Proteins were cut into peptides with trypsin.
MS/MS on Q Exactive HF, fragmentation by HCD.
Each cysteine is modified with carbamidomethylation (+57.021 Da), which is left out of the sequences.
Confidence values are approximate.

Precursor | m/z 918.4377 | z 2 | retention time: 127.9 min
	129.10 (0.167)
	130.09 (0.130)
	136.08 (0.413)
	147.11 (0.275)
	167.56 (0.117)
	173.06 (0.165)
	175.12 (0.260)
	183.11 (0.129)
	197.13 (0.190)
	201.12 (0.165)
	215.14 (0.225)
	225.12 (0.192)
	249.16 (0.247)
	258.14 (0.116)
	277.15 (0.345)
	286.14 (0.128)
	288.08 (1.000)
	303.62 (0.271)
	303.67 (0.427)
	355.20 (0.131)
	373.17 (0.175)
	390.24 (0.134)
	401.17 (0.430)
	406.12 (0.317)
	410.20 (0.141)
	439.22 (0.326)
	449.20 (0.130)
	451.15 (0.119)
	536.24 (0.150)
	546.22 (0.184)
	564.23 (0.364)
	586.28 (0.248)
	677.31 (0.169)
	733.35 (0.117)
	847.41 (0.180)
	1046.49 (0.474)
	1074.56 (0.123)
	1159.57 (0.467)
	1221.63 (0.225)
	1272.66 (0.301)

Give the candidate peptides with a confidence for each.
DGDLYILAQNFFYEK (confidence 90%)

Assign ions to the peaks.
147.11 (y1) | 439.22 (y3) | 586.28 (y4) | 733.35 (y5) | 847.41 (y6) | 1046.49 (y8) | 1159.57 (y9) | 1272.66 (y10) | 173.06 (b2) | 288.08 (b3) | 401.17 (b4) | 564.23 (b5) | 677.31 (b6) | 129.10 (y1-H2O) | 130.09 (y1-NH3) | 258.14 (y2-H2O) | 546.22 (b5-H2O) | 373.17 (a4) | 536.24 (a5) | 249.16 (int LY-CO) | 277.15 (int LY) | 286.14 (int GDL) | 390.24 (int LYI) | 449.20 (int GDLY) | 136.08 (immonium Y)

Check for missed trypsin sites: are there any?
The peptide contains none.

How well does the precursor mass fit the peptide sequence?
With a calculated m/z of 918.4462, the error comes to -9.2 ppm.